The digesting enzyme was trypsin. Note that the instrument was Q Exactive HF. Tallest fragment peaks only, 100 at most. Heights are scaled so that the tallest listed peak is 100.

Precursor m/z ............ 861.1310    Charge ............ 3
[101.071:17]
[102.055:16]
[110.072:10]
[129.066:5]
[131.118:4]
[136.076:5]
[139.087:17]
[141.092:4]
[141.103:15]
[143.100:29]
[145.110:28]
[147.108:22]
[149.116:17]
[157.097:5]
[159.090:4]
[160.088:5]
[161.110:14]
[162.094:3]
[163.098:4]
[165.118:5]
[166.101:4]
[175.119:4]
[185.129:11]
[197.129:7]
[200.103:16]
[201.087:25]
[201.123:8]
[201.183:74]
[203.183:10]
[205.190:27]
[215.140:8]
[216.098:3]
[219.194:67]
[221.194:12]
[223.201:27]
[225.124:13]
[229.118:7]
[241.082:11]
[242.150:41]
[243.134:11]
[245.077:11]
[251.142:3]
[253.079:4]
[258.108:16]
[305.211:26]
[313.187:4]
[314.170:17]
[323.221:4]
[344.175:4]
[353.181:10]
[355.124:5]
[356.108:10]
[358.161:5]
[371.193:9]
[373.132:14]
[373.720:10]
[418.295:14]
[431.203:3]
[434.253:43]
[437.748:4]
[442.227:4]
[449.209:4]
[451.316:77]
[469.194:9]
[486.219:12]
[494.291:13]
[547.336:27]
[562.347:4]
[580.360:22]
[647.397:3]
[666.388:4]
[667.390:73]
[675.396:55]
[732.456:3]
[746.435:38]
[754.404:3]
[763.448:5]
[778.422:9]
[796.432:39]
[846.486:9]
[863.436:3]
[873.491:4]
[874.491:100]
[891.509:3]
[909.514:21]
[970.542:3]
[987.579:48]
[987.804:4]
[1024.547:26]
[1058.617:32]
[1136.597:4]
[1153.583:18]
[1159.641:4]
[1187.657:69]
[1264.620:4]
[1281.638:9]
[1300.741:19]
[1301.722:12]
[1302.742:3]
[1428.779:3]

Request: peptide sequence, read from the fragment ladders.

Precursor m/z 861.1310, charge 3+, neutral mass 2580.371 Da.

y ions in order from the C-terminus, measured from water plus a proton (19.018):
y1 451.316: +432.298 = K(+304.21)
y2 580.360: +129.044 = E
y3 667.390: +87.030 = S
y4 796.432: +129.042 = E
y5 909.514: +113.082 = L/I
y6 1024.547: +115.033 = D
y7 1153.583: +129.036 = E
y8 1281.638: +128.055 = Q
Gap between the last y ion and the whole peptide (MH+): 1299.74 = a gap that this step does not resolve

b series, N-terminal end first, starting from the mass of a proton (1.007):
b1 434.253: +433.246 = E with the terminal +304.21
b2 547.336: +113.083 = L/I
b3 675.396: +128.060 = Q
b4 746.435: +71.039 = A
b5 874.491: +128.056 = Q
b6 987.579: +113.088 = L/I
b7 1058.617: +71.038 = A
b8 1187.657: +129.040 = E
b9 1300.741: +113.084 = L/I

Matched peptide: [iTRAQ8plex]-ELQAQLAELQEDLESEK[iTRAQ8plex]. Calculated mass: 2580.374 Da. The mass differences alone cannot distinguish L from I.

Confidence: very strong, 99%
Fragment ions:
101.071 → immonium Q
102.055 → immonium E
185.129 → internal LA
200.103 → internal QA
201.087 → internal AE
201.123 → internal DL-CO
215.140 → internal EL-CO
225.124 → internal EL-H2O
229.118 → internal DL
242.150 → internal LQ
243.134 → internal EL
245.077 → internal ED
258.108 → internal QE
305.211 → cleaved tag
313.187 → internal LQA
314.170 → internal LAE
353.181 → internal ELQ-H2O
355.124 → internal QED-H2O
358.161 → internal EDL
371.193 → internal ELQ
373.132 → internal QED
434.253 → b1+
442.227 → internal QLAE
451.316 → y1+
486.219 → internal LQED
547.336 → b2+
562.347 → y2-H2O+
580.360 → y2+
647.397 → a3+
667.390 → y3+
675.396 → b3+
746.435 → b4+
778.422 → y4-H2O+
796.432 → y4+
874.491 → b5+
891.509 → y5-H2O+
909.514 → y5+
970.542 → b6-NH3+
987.579 → b6+
1024.547 → y6+
1058.617 → b7+
1153.583 → y7+
1187.657 → b8+
1264.620 → y8-NH3+
1281.638 → y8+
1300.741 → b9+
1428.779 → b10+